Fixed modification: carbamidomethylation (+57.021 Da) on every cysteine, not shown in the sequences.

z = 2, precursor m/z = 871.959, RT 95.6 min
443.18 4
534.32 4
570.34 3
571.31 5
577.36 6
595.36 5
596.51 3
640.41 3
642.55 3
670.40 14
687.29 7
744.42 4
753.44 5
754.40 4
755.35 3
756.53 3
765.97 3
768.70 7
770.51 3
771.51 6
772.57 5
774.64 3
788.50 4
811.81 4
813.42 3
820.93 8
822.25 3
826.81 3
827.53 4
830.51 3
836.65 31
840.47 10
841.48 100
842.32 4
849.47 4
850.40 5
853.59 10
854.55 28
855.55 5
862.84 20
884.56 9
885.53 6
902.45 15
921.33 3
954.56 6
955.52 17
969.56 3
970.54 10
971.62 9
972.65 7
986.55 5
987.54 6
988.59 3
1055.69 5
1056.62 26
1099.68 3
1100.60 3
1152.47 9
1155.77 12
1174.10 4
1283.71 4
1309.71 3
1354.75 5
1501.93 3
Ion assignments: b4-NH3 (443.18), y4 (534.32), b5-H2O (570.34), b5-NH3 (571.31), y11^2 (642.55), b6-NH3 (670.40), b6 (687.29), y6 (744.42), b7-H2O (770.51), b7-NH3 (771.51), b7 (788.50), y7 (841.48), y7 13C (842.32), precursor-H2O^2 (862.84), b8-H2O (884.56), b8 (902.45), y8 (955.52), y9 (1056.62), y10 (1155.77), y11 (1283.71), y12 (1354.75), y13 (1501.93)
Potential peptides:
#1 QLFAQVTNPPIDAYR[Label:13C(6)15N(4)] 0.99
Chemical formula: C73[13C]6H121N17[15N]4O23 | Matched intensity: 52% | Bond coverage: 9 of 14 | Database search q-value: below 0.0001 | From protein: Glutamate synthase, large subunit (gltB, A0A0H3KEH4) | Location: 509-523 | Observed mass: 1741.903 Da

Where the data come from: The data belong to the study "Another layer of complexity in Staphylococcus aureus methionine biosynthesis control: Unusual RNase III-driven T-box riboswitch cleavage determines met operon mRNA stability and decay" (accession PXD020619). The sample was obtained from Staphylococcus aureus subsp. aureus str. Newman. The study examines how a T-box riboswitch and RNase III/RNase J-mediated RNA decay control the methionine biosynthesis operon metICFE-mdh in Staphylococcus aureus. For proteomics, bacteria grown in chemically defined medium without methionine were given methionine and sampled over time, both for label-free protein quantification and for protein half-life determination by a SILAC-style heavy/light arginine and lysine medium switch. Digested with trypsin. The peptide ions were fragmented by CID. MS2 resolution: low (0.5 m/z tolerance).